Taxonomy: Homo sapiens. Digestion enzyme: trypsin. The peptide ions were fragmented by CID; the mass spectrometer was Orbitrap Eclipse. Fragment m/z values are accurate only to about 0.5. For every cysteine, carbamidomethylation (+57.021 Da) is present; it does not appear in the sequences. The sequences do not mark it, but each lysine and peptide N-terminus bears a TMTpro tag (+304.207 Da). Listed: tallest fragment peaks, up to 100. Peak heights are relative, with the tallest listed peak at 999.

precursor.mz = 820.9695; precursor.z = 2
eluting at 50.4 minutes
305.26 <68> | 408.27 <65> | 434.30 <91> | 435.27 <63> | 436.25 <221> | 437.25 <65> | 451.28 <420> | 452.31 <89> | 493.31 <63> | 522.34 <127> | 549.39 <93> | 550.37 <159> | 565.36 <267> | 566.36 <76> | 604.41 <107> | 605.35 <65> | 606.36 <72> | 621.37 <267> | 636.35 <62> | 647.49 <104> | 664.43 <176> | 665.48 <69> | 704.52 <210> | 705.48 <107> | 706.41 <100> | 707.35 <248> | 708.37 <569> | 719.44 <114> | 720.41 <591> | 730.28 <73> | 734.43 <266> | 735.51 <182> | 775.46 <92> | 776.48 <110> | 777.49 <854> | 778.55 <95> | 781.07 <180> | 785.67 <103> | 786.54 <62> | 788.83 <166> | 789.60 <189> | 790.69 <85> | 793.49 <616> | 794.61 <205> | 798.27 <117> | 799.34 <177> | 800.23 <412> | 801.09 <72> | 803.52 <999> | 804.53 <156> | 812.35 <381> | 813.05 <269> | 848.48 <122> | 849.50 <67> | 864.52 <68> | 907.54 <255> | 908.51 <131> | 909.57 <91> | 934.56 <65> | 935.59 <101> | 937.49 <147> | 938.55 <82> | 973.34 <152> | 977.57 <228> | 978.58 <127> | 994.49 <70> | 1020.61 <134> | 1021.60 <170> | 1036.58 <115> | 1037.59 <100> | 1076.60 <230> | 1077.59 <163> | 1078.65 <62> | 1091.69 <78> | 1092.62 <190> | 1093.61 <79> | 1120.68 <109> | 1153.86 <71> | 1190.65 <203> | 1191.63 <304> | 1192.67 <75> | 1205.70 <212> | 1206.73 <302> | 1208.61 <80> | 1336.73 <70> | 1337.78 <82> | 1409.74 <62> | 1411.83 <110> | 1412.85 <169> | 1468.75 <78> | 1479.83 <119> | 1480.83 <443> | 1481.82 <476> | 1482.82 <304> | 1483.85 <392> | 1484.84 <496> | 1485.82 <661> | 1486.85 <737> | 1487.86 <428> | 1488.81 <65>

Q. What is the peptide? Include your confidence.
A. MNALNEVNK
ID confidence: very high

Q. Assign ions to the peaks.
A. a1 (408.27), y1-17 (434.30), b1 (436.25), b1 M+1 (437.25), y1 (451.28), y1 M+1 (452.31), a2 (522.34), b2 (550.37), y2 (565.36), y2 M+1 (566.36), b3-17 (604.41), b3 (621.37), y3 (664.43), y3 M+1 (665.48), b4 (734.43), y4-18 (775.46), y4-17 (776.48), y4 (793.49), y4 M+1 (794.61), precursor-18^2 (812.35), b5 (848.48), b5 M+1 (849.50), y5 (907.54), y5 M+1 (908.51), b6 (977.57), b6 M+1 (978.58), y6 (1020.61), b7 (1076.60), b7 M+1 (1077.59), y7 (1091.69), b8 (1190.65), y8 (1205.70)

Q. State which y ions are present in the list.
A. y1, y2, y3, y4, y5, y6, y7 and y8.

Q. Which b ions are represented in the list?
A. b1, b2, b3, b4, b5, b6, b7 and b8.

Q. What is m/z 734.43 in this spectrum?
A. m/z 734.43 represents b4, namely the first 4 residues (MNAL), charge 1+.